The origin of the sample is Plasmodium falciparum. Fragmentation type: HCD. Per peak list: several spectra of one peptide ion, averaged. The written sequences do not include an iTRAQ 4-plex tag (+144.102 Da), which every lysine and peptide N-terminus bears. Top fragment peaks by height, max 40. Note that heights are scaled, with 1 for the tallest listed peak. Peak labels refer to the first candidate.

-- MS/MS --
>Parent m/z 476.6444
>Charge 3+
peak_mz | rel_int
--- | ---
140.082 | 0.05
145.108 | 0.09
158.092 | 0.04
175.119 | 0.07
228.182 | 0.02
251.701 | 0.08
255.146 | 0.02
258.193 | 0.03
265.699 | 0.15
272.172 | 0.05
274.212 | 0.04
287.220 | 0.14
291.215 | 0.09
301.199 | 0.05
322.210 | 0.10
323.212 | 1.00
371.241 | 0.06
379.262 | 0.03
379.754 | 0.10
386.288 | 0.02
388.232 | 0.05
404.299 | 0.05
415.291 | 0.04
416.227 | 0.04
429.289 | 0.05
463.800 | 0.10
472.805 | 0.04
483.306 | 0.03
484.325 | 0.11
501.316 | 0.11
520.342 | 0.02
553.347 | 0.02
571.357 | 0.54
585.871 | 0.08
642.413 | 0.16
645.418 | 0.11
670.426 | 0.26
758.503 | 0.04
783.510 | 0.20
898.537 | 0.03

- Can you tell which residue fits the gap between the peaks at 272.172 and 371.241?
  The interval measures 99.069 and matches valine (V), residue mass 99.068.

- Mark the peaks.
  whole tag at 145.108, y1-NH3 at 158.092, y1 at 175.119, y2-NH3 at 255.146, b1 at 258.193, b2 2+ at 265.699, y2 at 272.172, b3 2+ at 323.212, y3 at 371.241, b4 2+ at 379.754, int KD at 388.232, b5 2+ at 429.289, b6-H2O 2+ at 463.800, b6 2+ at 472.805, y4 at 484.325, int KDI at 501.316, b7-H2O 2+ at 520.342, y5-H2O at 553.347, y5 at 571.357, y9 2+ at 585.871, b3 at 645.418, y6 at 670.426, b4 at 758.503, y7 at 783.510, y8 at 898.537

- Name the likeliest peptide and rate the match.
    LKDIVSLVPR	very strong

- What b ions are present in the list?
  b1, b2, b3, b4, b5 and b6.

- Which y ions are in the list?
  y1, y2, y3, y4, y5, y6, y7, y8 and y9.